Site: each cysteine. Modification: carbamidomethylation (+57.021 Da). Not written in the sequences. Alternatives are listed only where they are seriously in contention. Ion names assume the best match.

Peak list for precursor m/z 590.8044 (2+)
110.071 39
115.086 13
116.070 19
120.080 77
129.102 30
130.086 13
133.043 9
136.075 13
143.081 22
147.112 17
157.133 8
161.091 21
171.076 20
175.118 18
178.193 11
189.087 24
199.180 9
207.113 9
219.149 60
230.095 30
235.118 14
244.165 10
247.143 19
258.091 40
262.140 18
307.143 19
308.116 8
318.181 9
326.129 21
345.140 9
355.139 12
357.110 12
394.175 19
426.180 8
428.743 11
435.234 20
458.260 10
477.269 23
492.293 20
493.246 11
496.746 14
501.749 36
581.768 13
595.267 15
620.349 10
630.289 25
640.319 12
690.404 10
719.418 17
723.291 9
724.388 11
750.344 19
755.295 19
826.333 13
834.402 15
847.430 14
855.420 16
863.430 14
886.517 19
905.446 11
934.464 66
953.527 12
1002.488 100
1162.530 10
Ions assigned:
immonium F: 120.080
y1-H2O: 129.102
y1-NH3: 130.086
immonium C(cam): 133.043
y1: 147.112
a2: 219.149
b2: 247.143
y2: 307.143
b3: 318.181
y3: 394.175
y6: 750.344
y7: 863.430
y8: 934.464
Sequences that fit:
1. FVALENISCK | 0.99
Elemental formula: C52H85N13O16S | Theoretical neutral mass: 1179.5958 Da | Intensity explained: 29% | Cleavages seen: 6 of 9 | Source protein: Nuclear protein localization protein 4 homolog (NPLOC4, Q8TAT6) | Residues: 180-189 | Precursor neutral mass: 1179.594 Da | Residues the ladder does not order: F1-V2, E5-I7

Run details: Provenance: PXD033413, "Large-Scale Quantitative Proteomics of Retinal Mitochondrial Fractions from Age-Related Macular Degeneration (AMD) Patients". Taxonomy: Homo sapiens. Digestion enzyme: trypsin. These spectra were measured on Orbitrap Fusion Lumos.